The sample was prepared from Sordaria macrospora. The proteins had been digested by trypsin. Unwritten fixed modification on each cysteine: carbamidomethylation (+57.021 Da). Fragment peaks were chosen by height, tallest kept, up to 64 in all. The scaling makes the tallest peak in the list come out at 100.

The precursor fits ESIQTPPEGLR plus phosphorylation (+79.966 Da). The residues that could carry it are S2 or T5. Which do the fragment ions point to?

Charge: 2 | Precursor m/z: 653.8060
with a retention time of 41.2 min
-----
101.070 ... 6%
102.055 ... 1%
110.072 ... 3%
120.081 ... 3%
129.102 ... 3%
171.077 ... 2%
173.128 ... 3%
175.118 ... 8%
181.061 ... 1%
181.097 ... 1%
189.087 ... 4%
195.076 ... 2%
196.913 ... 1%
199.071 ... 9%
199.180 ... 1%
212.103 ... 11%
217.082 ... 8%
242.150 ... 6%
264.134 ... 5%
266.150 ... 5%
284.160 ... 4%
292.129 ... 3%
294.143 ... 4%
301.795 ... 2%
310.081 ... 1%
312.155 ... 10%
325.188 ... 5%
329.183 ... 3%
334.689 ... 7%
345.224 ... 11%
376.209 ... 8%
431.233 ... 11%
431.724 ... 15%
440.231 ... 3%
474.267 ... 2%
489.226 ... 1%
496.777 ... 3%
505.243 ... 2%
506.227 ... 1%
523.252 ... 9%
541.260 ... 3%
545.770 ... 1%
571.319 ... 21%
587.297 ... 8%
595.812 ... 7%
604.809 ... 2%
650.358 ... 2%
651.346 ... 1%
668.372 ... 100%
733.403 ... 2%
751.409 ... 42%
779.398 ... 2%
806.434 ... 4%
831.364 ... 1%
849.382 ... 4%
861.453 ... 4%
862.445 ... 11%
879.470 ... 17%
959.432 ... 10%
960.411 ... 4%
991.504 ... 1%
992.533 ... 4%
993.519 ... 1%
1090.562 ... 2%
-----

The site turns out to be T5: ESIQT[Phospho]PPEGLR. Evidence: b2 at 217.082, y9^2+ at 545.770 and y7 at 849.382. Fits T5. Does not fit S2.

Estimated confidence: secure, 99%
Fragment matches:
| m/z | ion |
|---|---|
| 175.118 | y1 |
| 345.224 | y3 |
| 474.267 | y4 |
| 571.319 | y5 |
| 668.372 | y6 |
| 334.689 | y6^2+ |
| 849.382 | y7 |
| 489.226 | y8^2+ |
| 545.770 | y9^2+ |
| 217.082 | b2 |
| 650.358 | y6-H2O |
| 651.346 | y6-NH3 |
| 751.409 | y7-H3PO4 |
| 376.209 | y7-H3PO4^2+ |
| 879.470 | y8-H3PO4 |
| 959.432 | y8-H2O |
| 960.411 | y8-NH3 |
| 496.777 | y9-H3PO4^2+ |
| 199.071 | b2-H2O |
| 312.155 | b3-H2O |
| 541.260 | b5-H3PO4 |
| 102.055 | a1 |
| 189.087 | a2 |
| 242.150 | internal IQ |
| 310.081 | internal QT[Phospho] |
| 329.183 | internal SIQ |
| 101.070 | Imm-Q |